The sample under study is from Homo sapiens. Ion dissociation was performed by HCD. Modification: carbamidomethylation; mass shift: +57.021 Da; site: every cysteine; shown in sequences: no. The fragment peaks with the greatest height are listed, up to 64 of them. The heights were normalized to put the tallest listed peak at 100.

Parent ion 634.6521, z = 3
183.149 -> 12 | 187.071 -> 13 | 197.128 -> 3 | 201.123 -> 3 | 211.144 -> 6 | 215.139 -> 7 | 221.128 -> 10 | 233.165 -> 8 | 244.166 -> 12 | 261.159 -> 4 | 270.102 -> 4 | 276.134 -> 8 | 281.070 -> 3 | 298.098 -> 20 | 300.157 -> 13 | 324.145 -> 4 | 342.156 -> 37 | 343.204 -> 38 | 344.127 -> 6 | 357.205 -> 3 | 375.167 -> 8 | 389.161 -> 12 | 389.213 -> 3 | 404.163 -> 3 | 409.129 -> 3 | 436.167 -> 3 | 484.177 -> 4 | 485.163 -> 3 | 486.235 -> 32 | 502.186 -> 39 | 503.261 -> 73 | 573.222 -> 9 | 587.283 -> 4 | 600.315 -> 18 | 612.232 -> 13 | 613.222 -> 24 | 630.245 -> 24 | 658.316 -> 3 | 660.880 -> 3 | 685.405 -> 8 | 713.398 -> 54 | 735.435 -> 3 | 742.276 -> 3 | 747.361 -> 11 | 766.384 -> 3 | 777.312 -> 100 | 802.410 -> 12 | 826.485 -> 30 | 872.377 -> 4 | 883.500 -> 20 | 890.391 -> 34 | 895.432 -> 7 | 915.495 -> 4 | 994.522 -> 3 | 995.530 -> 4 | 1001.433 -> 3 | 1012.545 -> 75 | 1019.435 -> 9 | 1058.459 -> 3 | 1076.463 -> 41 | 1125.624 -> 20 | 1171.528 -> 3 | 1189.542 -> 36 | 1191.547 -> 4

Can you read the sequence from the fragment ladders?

The 3+ precursor at m/z 634.6521 corresponds to a neutral mass of 1900.934 Da.

Series: y; read from: C-terminus; start: water plus a proton (19.018):
y2 342.156: +323.138 = tentatively H + W, order unknown
y3 502.186: +160.030 = C(+57.02)
y4 630.245: +128.059 = Q
y5 777.312: +147.067 = F
y6 890.391: +113.079 = L/I
y7 1019.435: +129.044 = E
y8 1076.463: +57.028 = G
y9 1189.542: +113.079 = L/I
Delta (MH+ - last y): 712.40 = a stretch that the mass alone does not identify

b series, read from the N-terminus, beginning at a proton (1.007):
b(n) 389.213: +388.206 = a stretch that the mass alone does not identify
b(n) 503.261: +114.048 = N
b(n) 600.315: +97.054 = P
b(n) 713.398: +113.083 = L/I
b(n) 826.485: +113.087 = L/I
b(n) 883.500: +57.015 = G
b(n) 1012.545: +129.045 = E
b(n) 1125.624: +113.079 = L/I

Reading, N- to C-terminus: [388.206]NPLLGELFQC[323.138] (unresolved stretches are given as masses). Each L may be isoleucine.

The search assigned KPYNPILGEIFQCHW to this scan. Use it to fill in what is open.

KPY accounts for the 388.206 gap (calc. 388.211).
HW accounts for the 323.138 gap (calc. 323.138).
The whole peptide comes to 1900.929 Da, against 1900.934 measured.

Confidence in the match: 0.99
Ions assigned: internal PI-CO = 183.149; internal GE = 187.071; internal PI = 211.144; internal IF-CO = 233.165; internal IF = 261.159; internal CH-CO = 270.102; internal FQ = 276.134; internal CH = 298.098; internal LGE = 300.157; y(2)-H2O = 324.145; y(2) = 342.156; b(6)++ = 357.205; internal PYN = 375.167; y(5)++ = 389.161; b(3) = 389.213; internal FQC = 436.167; y(3)-H2O = 484.177; b(4)-NH3 = 486.235; y(3) = 502.186; b(4) = 503.261; internal FQCH = 573.222; b(5) = 600.315; y(4)-H2O = 612.232; y(4)-NH3 = 613.222; y(4) = 630.245; a(6) = 685.405; b(6) = 713.398; y(5) = 777.312; b(7) = 826.485; b(8) = 883.500; y(6) = 890.391; b(9)-H2O = 994.522; b(9)-NH3 = 995.530; y(7)-H2O = 1001.433; b(9) = 1012.545; y(7) = 1019.435; y(8)-H2O = 1058.459; y(8) = 1076.463; b(10) = 1125.624; y(9)-H2O = 1171.528; y(9) = 1189.542